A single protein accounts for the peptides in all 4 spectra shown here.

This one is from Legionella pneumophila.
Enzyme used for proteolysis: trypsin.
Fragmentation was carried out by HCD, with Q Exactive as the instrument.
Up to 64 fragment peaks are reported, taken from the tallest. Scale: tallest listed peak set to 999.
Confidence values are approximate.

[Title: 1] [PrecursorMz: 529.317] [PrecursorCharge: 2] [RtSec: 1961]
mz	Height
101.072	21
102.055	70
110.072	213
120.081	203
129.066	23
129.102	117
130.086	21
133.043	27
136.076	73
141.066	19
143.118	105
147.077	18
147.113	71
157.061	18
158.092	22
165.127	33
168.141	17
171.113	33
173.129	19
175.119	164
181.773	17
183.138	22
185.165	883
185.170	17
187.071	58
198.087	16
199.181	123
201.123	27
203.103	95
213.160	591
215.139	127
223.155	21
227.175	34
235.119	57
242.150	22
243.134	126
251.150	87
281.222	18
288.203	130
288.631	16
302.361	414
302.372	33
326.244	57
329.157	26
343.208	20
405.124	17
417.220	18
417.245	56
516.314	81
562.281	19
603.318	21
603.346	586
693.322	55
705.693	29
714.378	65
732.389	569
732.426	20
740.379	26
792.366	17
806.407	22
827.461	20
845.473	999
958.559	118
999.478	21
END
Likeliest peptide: VLLESVELR (prob. 0.99)
Fragment matches: immonium E (102.055), y1-NH3 (158.092), y1 (175.119), a2 (185.165), internal LL-CO (199.181), b2 (213.160), internal LE-CO (215.139), internal LL (227.175), internal LE (243.134), y2 (288.203), b3 (326.244), y3 (417.245), y4 (516.314), y5 (603.346), y6-H2O (714.378), y6 (732.389), y7-H2O (827.461), y7 (845.473), y8 (958.559)

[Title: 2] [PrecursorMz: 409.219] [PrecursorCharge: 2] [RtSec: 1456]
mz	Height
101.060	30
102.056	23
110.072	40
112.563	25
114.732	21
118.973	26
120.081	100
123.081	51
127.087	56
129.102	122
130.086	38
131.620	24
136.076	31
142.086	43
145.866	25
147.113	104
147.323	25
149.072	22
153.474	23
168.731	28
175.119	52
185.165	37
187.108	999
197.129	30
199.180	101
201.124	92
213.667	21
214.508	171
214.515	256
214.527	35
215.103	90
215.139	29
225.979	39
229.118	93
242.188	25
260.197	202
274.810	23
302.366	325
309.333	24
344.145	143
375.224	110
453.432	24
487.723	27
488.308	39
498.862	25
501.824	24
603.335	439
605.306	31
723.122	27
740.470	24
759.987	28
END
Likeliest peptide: DVDIDLK (prob. 0.99)
Fragment matches: y1-H2O (129.102), y1-NH3 (130.086), y1 (147.113), a2 (187.108), internal DI-CO (201.124), b2 (215.103), internal DI (229.118), y2-H2O (242.188), y2 (260.197), internal DID (344.145), y3 (375.224), y4 (488.308), y5 (603.335)

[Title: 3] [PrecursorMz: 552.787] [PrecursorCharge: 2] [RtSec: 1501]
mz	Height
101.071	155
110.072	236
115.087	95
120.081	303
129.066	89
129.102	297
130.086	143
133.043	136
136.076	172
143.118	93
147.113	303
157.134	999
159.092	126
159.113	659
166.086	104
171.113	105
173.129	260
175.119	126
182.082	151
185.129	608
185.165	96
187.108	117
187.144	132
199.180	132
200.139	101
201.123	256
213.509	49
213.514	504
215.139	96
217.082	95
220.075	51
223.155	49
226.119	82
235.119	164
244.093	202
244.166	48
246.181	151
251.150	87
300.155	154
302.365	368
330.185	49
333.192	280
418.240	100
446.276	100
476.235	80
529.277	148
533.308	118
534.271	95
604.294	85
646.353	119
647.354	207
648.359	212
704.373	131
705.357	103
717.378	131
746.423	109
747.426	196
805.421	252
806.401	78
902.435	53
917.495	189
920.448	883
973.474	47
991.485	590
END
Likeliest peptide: IAN[+0.9840]TGNSLWK (prob. 0.99)
Fragment matches: y1-H2O (129.102), y1-NH3 (130.086), y1 (147.113), a2 (157.134), immonium W (159.092), internal SL-CO (173.129), b2 (185.129), internal SL (201.123), internal N[+0.9840]T (217.082), b3 (300.155), y2 (333.192), y3 (446.276), y4 (533.308), y5 (647.354), y6 (704.373), y7 (805.421), y8-H2O (902.435), y8 (920.448), y9-H2O (973.474), y9 (991.485)

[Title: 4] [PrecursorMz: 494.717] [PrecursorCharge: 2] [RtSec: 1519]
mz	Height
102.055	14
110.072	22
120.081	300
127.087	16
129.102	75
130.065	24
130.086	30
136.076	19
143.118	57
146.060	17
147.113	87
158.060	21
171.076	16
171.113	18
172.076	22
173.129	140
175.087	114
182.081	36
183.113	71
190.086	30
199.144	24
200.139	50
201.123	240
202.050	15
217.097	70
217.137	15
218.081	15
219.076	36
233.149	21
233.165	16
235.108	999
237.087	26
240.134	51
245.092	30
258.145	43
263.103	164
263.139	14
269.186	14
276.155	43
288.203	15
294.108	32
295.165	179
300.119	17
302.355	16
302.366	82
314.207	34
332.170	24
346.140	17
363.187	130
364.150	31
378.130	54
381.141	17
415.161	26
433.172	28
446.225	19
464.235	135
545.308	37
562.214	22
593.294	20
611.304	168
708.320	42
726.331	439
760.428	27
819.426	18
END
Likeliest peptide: DFDFTSEK (prob. 0.99)
Fragment matches: immonium E (102.055), immonium F (120.081), y1-H2O (129.102), y1-NH3 (130.086), y1 (147.113), a2 (235.108), b2-H2O (245.092), y2-H2O (258.145), b2 (263.103), y2 (276.155), internal DFT-H2O (346.140), y3 (363.187), internal DFT (364.150), b3 (378.130), y4-H2O (446.225), y4 (464.235), y5-H2O (593.294), y5 (611.304), y6-H2O (708.320), y6 (726.331)

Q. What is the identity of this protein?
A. Membrane protein insertase YidC (yidC, Q5ZR81).

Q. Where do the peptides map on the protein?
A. DVDIDLK (83-89), DFDFTSEK (141-148), IANTGNSLWK (193-202), VLLESVELR (447-455).

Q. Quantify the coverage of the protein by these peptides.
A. 6% of the protein: 34 of 556 residues.